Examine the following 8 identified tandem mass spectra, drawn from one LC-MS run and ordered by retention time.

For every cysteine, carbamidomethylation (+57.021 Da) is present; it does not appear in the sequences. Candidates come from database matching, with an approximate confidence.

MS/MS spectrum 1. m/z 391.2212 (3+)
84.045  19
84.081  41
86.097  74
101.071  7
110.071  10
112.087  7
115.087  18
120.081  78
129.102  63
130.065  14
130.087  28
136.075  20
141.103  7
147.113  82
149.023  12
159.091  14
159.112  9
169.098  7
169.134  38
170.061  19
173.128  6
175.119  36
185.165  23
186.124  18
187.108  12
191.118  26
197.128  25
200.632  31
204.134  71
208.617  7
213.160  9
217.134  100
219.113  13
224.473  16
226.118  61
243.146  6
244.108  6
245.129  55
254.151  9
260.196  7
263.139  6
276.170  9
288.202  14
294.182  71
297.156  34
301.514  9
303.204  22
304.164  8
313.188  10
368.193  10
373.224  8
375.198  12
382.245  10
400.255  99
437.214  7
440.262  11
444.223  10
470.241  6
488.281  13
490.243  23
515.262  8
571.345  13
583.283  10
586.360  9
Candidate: FAPQAASVPVGK, confident, 99%
What each peak is: imm(Q-NH3) 84.045, imm(K-NH3) 84.081, imm(Q) 101.071, imm(F) 120.081, y1-H2O 129.102, y1-NH3 130.087, y1 147.113, y2-H2O 186.124, y2-NH3 187.108, a2 191.118, y4++ 200.632, y2 204.134, b2 219.113, PVG internal 254.151, APQ internal 297.156, y3 303.204, APQA internal 368.193, y4-H2O 382.245, y4 400.255, b4 444.223, b5 515.262, y6 586.360

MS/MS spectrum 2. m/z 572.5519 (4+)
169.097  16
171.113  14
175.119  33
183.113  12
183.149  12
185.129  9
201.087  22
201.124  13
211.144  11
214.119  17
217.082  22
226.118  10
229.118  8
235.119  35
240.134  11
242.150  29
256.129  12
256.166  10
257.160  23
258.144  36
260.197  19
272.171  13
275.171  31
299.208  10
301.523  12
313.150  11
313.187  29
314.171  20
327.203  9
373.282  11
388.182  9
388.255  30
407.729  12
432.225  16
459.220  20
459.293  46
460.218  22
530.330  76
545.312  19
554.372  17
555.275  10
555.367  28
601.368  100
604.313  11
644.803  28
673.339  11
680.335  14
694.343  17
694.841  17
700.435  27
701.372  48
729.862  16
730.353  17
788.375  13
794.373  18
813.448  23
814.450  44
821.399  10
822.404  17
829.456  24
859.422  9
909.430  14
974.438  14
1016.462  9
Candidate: SDKGALTDADKADVAEVAAALQK, confident, 99%
What each peak is: AAA internal 214.119, GAL internal 242.150, AAL internal 256.166, y2-H2O 257.160, y2-NH3 258.144, y2 275.171, b3-H2O 313.150, ALQ internal 313.187, AAAL internal 327.203, b4 388.182, y3 388.255, b5 459.220, y4 459.293, y5 530.330, b6-NH3 555.275, y6 601.368, b13++ 644.803, b14++ 694.343, b14++ isotope 694.841, y7 700.435, b15++ 729.862, b8 788.375, b16++ 794.373, b9 859.422, b10 974.438

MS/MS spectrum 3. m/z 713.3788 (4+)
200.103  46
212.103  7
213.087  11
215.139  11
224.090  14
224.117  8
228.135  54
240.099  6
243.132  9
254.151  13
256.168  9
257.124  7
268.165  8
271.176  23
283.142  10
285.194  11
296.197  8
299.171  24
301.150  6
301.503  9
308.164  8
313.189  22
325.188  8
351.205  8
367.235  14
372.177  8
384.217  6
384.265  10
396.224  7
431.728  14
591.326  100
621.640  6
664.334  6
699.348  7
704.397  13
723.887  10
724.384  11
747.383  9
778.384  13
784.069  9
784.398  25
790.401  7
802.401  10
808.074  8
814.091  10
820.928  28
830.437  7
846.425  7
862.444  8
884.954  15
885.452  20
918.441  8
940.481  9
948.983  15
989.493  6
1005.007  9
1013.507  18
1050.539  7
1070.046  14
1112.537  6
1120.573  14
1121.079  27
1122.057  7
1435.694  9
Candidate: VGAALAQTLEQQGHTVAVVDRDPTAFR, probable, 90%
What each peak is: GAA internal 200.103, b3 228.135, AAL internal 256.168, a4 271.176, AQT-H2O internal 283.142, b4 299.171, AQT internal 301.150, LAQ internal 313.189, y7++ 431.728, y5 591.326, y13++ 723.887, y13++ isotope 724.384, y20+++ 747.383, y15++ 820.928, y7 862.444, y16++ 884.954, y16++ isotope 885.452, y17-NH3++ 940.481, y17++ 948.983, y18++ 1013.507, y19++ 1070.046, y20++ 1120.573, y20++ isotope 1121.079

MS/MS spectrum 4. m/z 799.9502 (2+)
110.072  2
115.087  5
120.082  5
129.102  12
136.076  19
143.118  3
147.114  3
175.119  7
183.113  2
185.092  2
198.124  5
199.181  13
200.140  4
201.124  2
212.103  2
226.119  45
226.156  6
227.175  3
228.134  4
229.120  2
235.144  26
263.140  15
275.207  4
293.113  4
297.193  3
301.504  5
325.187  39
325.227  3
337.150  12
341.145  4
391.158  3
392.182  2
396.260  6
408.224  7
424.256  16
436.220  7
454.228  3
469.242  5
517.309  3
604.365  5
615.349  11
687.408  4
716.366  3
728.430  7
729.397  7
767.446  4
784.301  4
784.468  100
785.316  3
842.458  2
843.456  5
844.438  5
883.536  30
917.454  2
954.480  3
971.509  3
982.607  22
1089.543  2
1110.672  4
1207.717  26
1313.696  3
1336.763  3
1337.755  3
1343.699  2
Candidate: VYEPQVVPGLLQTR, confident, 99%
What each peak is: imm(Y) 136.076, y1 175.119, PQ-CO internal 198.124, LL-CO internal 199.181, QV-CO internal 200.140, PQ internal 226.119, LL internal 227.175, QV internal 228.134, a2 235.144, b2 263.140, YE internal 293.113, PQV internal 325.187, b3 392.182, PQVV internal 424.256, EPQV internal 454.228, y4 517.309, y11++ 604.365, b6 716.366, y7-NH3 767.446, y7 784.468, y8 883.536, y9 982.607, y10 1110.672, y11 1207.717, y12 1336.763, y12 isotope 1337.755

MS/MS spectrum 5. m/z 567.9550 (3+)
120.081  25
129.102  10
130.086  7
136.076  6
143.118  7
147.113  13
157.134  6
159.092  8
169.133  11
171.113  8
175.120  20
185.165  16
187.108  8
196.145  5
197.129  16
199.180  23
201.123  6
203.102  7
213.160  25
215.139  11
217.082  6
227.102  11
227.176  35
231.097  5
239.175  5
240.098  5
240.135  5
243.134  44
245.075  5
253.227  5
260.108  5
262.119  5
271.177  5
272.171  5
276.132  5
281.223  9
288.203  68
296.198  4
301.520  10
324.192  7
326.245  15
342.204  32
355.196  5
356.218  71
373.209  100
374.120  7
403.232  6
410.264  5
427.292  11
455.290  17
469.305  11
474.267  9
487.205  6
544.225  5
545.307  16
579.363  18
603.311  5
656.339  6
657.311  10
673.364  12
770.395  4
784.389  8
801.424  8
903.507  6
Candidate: LGIDEELMQQAADIR, confident, 99%
What each peak is: a2 143.118, b2 171.113, y1 175.120, y2-NH3 271.177, y2 288.203, DEE internal 374.120, y3 403.232, y4 474.267, IDEE internal 487.205, y5 545.307, y6-NH3 656.339, b6 657.311, y6 673.364, b7 770.395, y7-NH3 784.389, y7 801.424

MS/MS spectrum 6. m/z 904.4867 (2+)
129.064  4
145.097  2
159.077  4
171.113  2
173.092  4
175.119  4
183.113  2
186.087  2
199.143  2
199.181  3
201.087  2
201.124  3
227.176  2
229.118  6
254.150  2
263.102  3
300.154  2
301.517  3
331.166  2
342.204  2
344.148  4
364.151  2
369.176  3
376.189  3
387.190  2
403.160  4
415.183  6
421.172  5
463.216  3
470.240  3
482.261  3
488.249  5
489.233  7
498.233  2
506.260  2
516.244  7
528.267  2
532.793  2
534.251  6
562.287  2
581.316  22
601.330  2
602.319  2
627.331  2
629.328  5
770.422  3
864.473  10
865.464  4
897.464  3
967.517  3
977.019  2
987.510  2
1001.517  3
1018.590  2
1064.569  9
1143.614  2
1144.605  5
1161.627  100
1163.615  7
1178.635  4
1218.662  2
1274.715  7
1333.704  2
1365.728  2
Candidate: GTFDLLPPSSATYLAVR, probable, 90%
What each peak is: AT-CO internal 145.097, b2 159.077, AV internal 171.113, AT internal 173.092, y1 175.119, LL-CO internal 199.181, DL-CO internal 201.124, LL internal 227.176, DL internal 229.118, FD internal 263.102, DLL internal 342.204, TFD internal 364.151, PPSS internal 369.176, FDL internal 376.189, b4-H2O 403.160, b4 421.172, a5 506.260, b5-H2O 516.244, y10++ 532.793, b5 534.251, y11++ 581.316, b6-H2O 629.328, y9 967.517, y10 1064.569, y11-H2O 1143.614, y11-NH3 1144.605, y11 1161.627, y12 1274.715

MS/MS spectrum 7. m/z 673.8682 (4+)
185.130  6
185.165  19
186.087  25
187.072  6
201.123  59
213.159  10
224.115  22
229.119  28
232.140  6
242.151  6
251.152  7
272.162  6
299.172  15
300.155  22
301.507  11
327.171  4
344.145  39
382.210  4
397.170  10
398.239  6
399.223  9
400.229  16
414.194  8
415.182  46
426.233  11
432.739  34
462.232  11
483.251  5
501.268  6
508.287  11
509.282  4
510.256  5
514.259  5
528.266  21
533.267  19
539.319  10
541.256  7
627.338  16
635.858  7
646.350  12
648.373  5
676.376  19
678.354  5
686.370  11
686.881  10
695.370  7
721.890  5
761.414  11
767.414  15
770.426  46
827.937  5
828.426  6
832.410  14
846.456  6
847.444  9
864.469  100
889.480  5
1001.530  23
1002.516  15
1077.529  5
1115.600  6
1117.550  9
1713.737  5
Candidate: DLDAIVIGQLDPATGVIHPPAQAPAGR, confident, 99%
What each peak is: AI internal 185.130, IV-CO internal 185.165, GQ internal 186.087, DA internal 187.072, a2 201.123, IV internal 213.159, b2 229.119, y2 232.140, QL internal 242.151, IH internal 251.152, IGQ internal 299.172, LDA internal 300.155, y7-NH3++ 327.171, b3 344.145, b4-H2O 397.170, VIGQ internal 398.239, DAIV internal 399.223, y4 400.229, b4 415.182, PATGV internal 426.233, y9++ 432.739, y10++ 501.268, b5-H2O 510.256, b5 528.266, PATGVI internal 539.319, b6 627.338, y13++ 635.858, y14++ 686.370, y15++ 721.890, y16-H2O++ 761.414, y8 767.414, y16++ 770.426, y17++ 827.937, y9-NH3 847.444, y9 864.469, y10 1001.530
Apparently also in the isolation window: VVDPLGNPIDGLGEIATEGR, charge 3, m/z 674.69; its peaks: y4 462.232, y5 533.267, y6 646.350, b7 695.370, y10 1002.516, y11 1117.550

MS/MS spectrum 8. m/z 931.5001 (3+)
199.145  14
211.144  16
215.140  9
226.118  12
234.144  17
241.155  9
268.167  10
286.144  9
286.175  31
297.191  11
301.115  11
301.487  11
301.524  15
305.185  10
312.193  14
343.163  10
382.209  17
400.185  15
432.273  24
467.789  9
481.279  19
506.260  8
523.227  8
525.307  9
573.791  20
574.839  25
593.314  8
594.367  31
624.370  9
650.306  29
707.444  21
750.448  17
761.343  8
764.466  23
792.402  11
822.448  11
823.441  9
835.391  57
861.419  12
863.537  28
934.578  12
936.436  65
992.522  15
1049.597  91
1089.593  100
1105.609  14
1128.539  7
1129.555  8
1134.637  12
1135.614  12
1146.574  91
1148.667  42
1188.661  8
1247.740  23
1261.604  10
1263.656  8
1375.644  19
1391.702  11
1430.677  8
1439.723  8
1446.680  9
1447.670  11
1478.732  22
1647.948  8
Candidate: LPGGGLVLGVADVVVANDPITGQGSNSASK, probable, 95%
What each peak is: VV internal 199.145, b2 211.144, IT internal 215.140, y2 234.144, b3 268.167, AND internal 301.115, y3 305.185, PIT internal 312.193, GVAD internal 343.163, b5 382.209, VAND internal 400.185, PGGGLV internal 481.279, y5 506.260, y12++ 573.791, b7 594.367, y7 650.306, b8 707.444, y8-NH3 761.343, b9 764.466, y9 835.391, b10 863.537, b11 934.578, y10 936.436, b12 1049.597, y12-NH3 1129.555, y12 1146.574, b13 1148.667, b14 1247.740, y13 1261.604, y14 1375.644, y15 1446.680

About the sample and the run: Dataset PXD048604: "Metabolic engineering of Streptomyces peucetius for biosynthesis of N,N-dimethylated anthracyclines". The sample derives from Streptomyces peucetius subsp. caesius. Protease for the digest: trypsin. Instrument used: Q Exactive HF. Fragmentation used: HCD.